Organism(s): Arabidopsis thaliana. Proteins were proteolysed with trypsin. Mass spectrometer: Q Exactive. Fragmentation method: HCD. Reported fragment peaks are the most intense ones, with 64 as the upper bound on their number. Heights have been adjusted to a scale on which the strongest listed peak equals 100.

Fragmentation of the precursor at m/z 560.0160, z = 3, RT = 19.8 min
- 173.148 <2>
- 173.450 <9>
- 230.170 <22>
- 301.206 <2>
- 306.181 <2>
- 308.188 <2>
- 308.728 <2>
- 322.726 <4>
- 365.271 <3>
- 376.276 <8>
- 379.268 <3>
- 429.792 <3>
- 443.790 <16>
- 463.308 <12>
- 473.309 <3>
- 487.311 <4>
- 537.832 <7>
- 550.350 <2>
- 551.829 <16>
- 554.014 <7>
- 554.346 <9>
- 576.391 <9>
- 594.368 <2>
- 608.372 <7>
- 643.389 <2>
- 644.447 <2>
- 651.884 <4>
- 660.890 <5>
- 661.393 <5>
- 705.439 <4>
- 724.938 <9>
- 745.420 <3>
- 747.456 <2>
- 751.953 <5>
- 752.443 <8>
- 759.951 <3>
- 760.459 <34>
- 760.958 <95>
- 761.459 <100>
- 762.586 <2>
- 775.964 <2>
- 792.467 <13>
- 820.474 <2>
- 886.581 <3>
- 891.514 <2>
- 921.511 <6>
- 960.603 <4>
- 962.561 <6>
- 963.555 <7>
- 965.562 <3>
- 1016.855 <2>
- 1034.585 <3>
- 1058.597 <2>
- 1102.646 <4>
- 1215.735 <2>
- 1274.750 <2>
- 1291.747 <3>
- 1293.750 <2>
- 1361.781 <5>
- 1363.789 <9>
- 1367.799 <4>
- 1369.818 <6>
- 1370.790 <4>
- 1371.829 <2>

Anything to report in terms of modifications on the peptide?
Yes, the peptide carries a TMT 6/10/11-plex tag on the N-terminus, a TMT 6/10/11-plex tag on K2 and a TMT 6/10/11-plex tag on K9.

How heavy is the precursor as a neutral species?
That works out to 1677.026 Da: (m/z − 1.00728) × 3.

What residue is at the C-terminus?
Lysine, symbol K.

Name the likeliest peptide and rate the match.
1) [+229.1629]-GK[+229.1629]IESELSK[+229.1629]	very high

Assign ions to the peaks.
230.170	intact tag
551.829	b_6²⁺
443.790	b_4²⁺
792.467	y_5
463.308	y_2
554.346	prec-NH3³⁺
576.391	y_3
376.276	y_1
608.372	b_7²⁺
554.014	prec-H2O³⁺
921.511	y_6
487.311	b_5²⁺
651.884	b_8²⁺
1102.646	b_6
322.726	b_2²⁺
705.439	y_4
379.268	b_3²⁺
886.581	b_4
1034.585	y_7
644.447	b_2
1215.735	b_7

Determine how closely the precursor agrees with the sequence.
-1.2 ppm, based on a calculated m/z of 560.0167.

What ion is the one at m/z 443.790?
m/z 443.790 represents b_4²⁺, namely the first 4 residues (GKIE), charge 2+.

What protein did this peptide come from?
14-3-3-like protein GF14 psi (GRF3, P42644), residues 89 to 97; number of other genes with the same peptide: 1.

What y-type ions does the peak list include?
y1, y2, y3, y4, y5, y6 and y7.